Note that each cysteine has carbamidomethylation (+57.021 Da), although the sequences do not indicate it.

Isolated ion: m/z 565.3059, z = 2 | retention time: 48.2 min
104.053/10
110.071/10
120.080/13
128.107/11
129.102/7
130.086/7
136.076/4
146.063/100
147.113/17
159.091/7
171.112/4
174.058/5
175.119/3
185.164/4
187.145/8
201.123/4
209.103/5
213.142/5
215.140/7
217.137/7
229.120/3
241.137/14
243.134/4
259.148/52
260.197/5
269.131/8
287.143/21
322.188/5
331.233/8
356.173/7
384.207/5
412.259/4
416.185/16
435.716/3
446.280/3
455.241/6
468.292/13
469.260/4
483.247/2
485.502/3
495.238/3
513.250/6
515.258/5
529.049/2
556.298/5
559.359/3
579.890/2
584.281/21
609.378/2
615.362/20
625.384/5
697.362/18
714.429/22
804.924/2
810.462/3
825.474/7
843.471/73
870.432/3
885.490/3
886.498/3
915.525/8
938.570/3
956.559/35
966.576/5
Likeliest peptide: (ac)-MLEVFHAIK
Confidence: 99%
Elemental formula: C53H84N12O13S | Mass error: -2.6 ppm | Protein match: Coatomer subunit beta (COPB1, P53618) | Taxon: Homo sapiens | Observed mass: 1128.597 Da | Order taken from the database: none
Fragment ions: 147.113 is y(1) +K, 260.197 is y(2) +I, 331.233 is y(3) +A, 468.292 is y(4) +H, 615.362 is y(5) +F, 714.429 is y(6) +V, 843.471 is y(7) +E, 956.559 is y(8) +L, 174.058 is b(1) +(ac)-M, 287.143 is b(2) +L, 416.185 is b(3) +E, 515.258 is b(4) +V, 435.716 is b(7) 2+ +FHA, 129.102 is y(1)-H2O, 130.086 is y(1)-NH3, 269.131 is b(2)-H2O, 483.247 is b(8)-H2O 2+, 146.063 is a(1), 259.148 is a(2), 556.298 is p-H2O 2+, 201.123 is internal EV-CO, 209.103 is internal HA, 215.140 is internal LE-CO, 229.120 is internal EV, 243.134 is internal LE, 322.188 is internal HAI, 356.173 is internal FHA, 455.241 is internal VFHA, 469.260 is internal FHAI, 104.053 is M immonium, 110.071 is H immonium, 120.080 is F immonium

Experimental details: Sample: Homo sapiens. The peptides come from proteins digested with trypsin. For these spectra the fragmentation method was HCD.